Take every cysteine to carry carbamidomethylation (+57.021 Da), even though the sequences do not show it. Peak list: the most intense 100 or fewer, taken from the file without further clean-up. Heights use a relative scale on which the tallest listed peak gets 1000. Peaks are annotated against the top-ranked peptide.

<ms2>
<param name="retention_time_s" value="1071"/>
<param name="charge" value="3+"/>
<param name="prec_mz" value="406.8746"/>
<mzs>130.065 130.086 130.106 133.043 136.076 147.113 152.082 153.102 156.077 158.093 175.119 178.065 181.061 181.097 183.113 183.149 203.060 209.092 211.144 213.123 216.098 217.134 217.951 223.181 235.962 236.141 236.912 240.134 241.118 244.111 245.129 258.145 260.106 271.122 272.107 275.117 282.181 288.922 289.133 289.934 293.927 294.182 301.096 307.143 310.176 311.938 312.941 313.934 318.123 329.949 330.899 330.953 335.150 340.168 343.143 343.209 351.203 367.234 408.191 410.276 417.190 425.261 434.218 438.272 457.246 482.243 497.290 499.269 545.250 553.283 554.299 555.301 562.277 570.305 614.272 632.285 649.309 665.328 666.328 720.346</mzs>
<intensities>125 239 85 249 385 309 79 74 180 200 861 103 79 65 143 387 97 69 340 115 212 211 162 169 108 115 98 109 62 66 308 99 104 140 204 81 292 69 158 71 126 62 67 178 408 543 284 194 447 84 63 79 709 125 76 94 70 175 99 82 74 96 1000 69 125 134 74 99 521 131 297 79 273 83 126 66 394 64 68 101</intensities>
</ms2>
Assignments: 175.119 (y1); 335.150 (y2); 434.218 (y3); 562.277 (y4); 649.309 (y5); 720.346 (y6); 289.133 (b2); 499.269 (b4); 570.305 (b5); 158.093 (y1-NH3); 318.123 (y2-NH3); 417.190 (y3-NH3); 545.250 (y4-NH3); 632.285 (y5-NH3); 271.122 (b2-H2O); 272.107 (b2-NH3); 482.243 (b4-NH3); 553.283 (b5-NH3); 133.043 (a1); 183.149 (int(PL-CO)); 211.144 (int(PL)); 216.098 (int(SQ)); 260.106 (int(VC)); 282.181 (int(PLA)); 410.276 (int(KPLA))
Candidate: CKPLASQVCR 0.99
Modified residues: only the fixed ones
Molecular formula: C49H87N17O15S2
Calculated monoisotopic mass: 1217.6009 Da
Intensity explained: 49%
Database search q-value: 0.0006
Protein match: Coagulation factor XII (F12, F7DGR1)
Position in protein: 170-179
Precursor neutral mass: 1217.602 Da
Peptide ends: one end was not made by the enzyme

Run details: Derived from Equus caballus. Sample details: material: synovial fluid; health: osteochondrosis; extract: ProteoMiner low-abundance protein enrichment, on-bead tryptic digest. Digestion was done with trypsin. The mass spectrometer was Q Exactive.